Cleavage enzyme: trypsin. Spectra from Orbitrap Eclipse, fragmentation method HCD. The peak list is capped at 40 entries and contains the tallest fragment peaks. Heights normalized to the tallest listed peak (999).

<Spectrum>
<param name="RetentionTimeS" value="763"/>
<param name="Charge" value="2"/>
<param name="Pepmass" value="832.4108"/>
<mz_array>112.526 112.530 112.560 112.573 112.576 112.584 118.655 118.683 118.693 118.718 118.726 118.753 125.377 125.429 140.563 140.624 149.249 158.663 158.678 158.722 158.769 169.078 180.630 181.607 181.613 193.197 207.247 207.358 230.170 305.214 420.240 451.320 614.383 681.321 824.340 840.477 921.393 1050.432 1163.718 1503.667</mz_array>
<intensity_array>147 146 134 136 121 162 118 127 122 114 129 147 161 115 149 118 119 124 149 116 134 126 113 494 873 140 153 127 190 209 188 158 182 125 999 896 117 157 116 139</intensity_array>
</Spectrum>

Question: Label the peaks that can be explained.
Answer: 451.320 y1+; 614.383 y2+; 840.477 y4+; 420.240 b1+; 824.340 b4+; 921.393 b5+; 1050.432 b6+; 681.321 a3+; 305.214 intact tag

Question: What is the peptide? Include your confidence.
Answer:
- (tmtpro)-DC(cam)EDPEYK(tmtpro) | 98%

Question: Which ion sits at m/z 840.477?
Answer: For m/z 840.477, the assignment is y4+: the last 4 residues (PEYK), charge 1+.

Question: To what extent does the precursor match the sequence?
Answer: Compared with the calculated m/z (832.4101), the error amounts to +0.8 ppm.

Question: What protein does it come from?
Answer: Chromodomain-helicase-DNA-binding protein 8 (CHD8, Q9HCK8), residues 1690 to 1697.

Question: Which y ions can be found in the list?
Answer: y1, y2 and y4.